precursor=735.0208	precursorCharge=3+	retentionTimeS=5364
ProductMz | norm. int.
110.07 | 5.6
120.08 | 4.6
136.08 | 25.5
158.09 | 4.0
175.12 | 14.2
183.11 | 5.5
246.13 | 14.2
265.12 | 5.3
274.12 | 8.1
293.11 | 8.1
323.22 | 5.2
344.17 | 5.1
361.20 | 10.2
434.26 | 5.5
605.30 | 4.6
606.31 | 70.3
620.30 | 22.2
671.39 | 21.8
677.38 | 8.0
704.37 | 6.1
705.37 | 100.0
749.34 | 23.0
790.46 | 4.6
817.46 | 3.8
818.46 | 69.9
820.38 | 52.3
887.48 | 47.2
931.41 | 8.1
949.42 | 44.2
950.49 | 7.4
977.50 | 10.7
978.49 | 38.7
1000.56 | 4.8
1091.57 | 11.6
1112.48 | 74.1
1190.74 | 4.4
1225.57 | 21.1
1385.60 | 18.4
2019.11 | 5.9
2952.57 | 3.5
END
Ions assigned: 175.12 = y1, 361.20 = y2, 620.30 = y4, 749.34 = y5, 820.38 = y6, 949.42 = y7, 1112.48 = y8, 1225.57 = y9, 1385.60 = y10, 434.26 = b1, 606.31 = b3, 705.37 = b4, 818.46 = b5, 978.49 = b6, 1091.57 = b7, 158.09 = y1-NH3, 344.17 = y2-NH3, 931.41 = y7-H2O, 677.38 = a4, 790.46 = a5, 950.49 = a6, 246.13 = internal IC[Carbamidomethyl]-CO, 265.12 = internal YE-CO, 274.12 = internal IC[Carbamidomethyl], 293.11 = internal YE, 136.08 = Y immonium
Best hit: [TMTpro]-EGDVIC[Carbamidomethyl]IYEAEMQWR
Conf.: 99%
PTMs: a TMTpro tag on the N-terminus and carbamidomethylation on C6
Molecular formula: C90[13C]7H148N22[15N]2O30S2
Monoisotopic mass: 2202.0410 Da
Backbone bonds with an ion: 12 of 14
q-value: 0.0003
From protein: NADH dehydrogenase [ubiquinone] 1 beta subcomplex subunit 10 (Ndufb10, A6HCX0)
Position in protein: 79-93
Taxon: Rattus norvegicus
Neutral mass: 2202.041 Da

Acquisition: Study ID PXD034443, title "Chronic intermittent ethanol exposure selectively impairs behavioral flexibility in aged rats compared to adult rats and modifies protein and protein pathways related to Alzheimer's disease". The sample analysed here came from Rattus norvegicus. The protein sample was treated with trypsin for digestion. Run on Q Exactive HF.